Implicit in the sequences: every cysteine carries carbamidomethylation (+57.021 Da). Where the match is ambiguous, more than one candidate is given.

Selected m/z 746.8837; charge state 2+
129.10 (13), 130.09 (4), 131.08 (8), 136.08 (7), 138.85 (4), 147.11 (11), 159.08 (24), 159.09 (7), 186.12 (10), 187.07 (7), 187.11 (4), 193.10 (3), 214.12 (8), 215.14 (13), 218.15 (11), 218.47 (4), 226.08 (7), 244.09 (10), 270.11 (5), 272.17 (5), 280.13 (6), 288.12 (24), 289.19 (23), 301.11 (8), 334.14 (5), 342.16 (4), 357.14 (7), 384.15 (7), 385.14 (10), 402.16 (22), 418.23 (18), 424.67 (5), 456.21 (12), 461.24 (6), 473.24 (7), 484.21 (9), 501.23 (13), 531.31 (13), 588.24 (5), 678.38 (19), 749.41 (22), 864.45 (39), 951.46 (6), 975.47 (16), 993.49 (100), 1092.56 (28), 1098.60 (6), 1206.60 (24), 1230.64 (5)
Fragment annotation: 147.11 y1, 218.15 y2, 289.19 y3, 418.23 y4, 864.45 y8, 187.11 b2, 501.23 b5, 129.10 y1-H2O, 130.09 y1-NH3, 484.21 b5-NH3, 473.24 a5
Sequence: SVAENKGLFEEAAK 99%
Elemental formula: C65H105N17O23 | Theoretical neutral mass: 1491.7569 Da | Mass error: -2.7 ppm | Explained intensity: 24% | Backbone bonds with an ion: 7 of 13 | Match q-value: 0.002 | Taxon: Homo sapiens | Stretches of unproven order: S1-V2, A3-N5, G7-E10

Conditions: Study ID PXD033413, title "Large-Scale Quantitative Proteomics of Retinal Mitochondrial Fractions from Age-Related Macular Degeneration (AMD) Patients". This sample is of Homo sapiens origin. The sample: material: retinal pigment epithelium, organelle-enriched fraction; clinical group: early AMD (Minnesota Grading System stage 2). The proteins had been digested by trypsin. Run on Orbitrap Fusion Lumos.